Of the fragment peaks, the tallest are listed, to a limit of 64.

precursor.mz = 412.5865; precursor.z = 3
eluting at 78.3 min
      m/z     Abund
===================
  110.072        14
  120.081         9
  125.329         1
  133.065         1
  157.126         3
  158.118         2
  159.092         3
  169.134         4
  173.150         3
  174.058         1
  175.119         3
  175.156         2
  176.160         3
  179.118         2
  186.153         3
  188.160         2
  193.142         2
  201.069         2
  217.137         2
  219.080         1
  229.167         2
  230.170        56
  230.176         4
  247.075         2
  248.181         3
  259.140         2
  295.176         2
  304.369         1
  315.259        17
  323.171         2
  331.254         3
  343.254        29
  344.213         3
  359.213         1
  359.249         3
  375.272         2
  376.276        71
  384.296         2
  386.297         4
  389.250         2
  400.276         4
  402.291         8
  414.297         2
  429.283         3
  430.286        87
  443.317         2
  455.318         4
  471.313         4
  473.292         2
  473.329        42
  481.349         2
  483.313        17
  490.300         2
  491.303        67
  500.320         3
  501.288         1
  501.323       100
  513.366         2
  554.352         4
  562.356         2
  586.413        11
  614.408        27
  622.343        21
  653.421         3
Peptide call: [TMT6plex]-ISALMDK[TMT6plex]
Reliability: near certain, 99%
Elemental formula: C49[13C]8H100N10[15N]2O15S
Error: +1.3 ppm
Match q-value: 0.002
Protein: Charged multivesicular body protein 1b (CHMP1B, Q7LBR1)
Location: 111-117
Precursor neutral mass: 1234.738 Da
Order not shown by the fragments: none
Fragment annotation:
| m/z | ion |
|---|---|
| 501.32 | b(3) |
| 430.29 | b(2) |
| 376.28 | y(1) |
| 491.30 | y(2) |
| 230.17 | cleaved tag |
| 473.33 | a(3) |
| 343.25 | b(1) |
| 614.41 | b(4) |
| 622.34 | y(3) |
| 483.31 | b(3)-H2O |
| 315.26 | a(1) |
| 586.41 | a(4) |
| 402.29 | a(2) |
| 359.25 | y(1)-NH3 |
| 473.29 | y(2)-H2O |
| 247.08 | MD internal |
| 219.08 | MD-CO internal |
| 359.21 | y(4)-H2O^2 |

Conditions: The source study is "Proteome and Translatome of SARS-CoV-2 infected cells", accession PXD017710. Origin (species): Homo sapiens. Conditions of this sample: run type: fraction series; material: cells; fraction: 6. Digestion: trypsin. Spectra from Q Exactive HF, fragmentation method HCD.